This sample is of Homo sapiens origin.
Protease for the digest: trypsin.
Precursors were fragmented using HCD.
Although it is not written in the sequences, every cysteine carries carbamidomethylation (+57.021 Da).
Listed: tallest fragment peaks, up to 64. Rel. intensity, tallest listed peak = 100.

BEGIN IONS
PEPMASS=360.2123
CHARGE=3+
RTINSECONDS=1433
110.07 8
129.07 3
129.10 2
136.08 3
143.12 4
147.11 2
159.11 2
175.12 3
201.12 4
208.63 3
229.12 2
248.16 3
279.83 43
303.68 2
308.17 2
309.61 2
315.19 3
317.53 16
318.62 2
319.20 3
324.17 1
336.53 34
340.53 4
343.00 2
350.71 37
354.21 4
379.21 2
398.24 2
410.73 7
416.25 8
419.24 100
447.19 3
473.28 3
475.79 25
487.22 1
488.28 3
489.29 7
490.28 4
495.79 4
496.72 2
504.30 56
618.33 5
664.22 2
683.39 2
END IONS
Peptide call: AGIHARLNAR - 0.99
PTMs: none; Formula: C45H79N19O12; Theoretical neutral mass: 1077.6156 Da; Error: -0.5 ppm; Matched intensity: 83%; From protein: DNA replication licensing factor MCM3 (MCM3, P25205); Residues whose order the peaks leave open: L7-A9
Assigned peaks: [(419.24, "y7 2+"), (504.30, "y9 2+"), (279.83, "y7 3+"), (350.71, "y6 2+"), (336.53, "y9 3+"), (475.79, "y8 2+"), (317.53, "y8 3+"), (110.07, "imm H"), (410.73, "y7-NH3 2+"), (354.21, "precursor-H2O 3+"), (495.79, "y9-NH3 2+"), (129.07, "b2"), (473.28, "y4"), (175.12, "y1"), (315.19, "y5 2+"), (303.68, "b6 2+"), (379.21, "b4"), (308.17, "int. GIH"), (683.39, "y6-NH3")]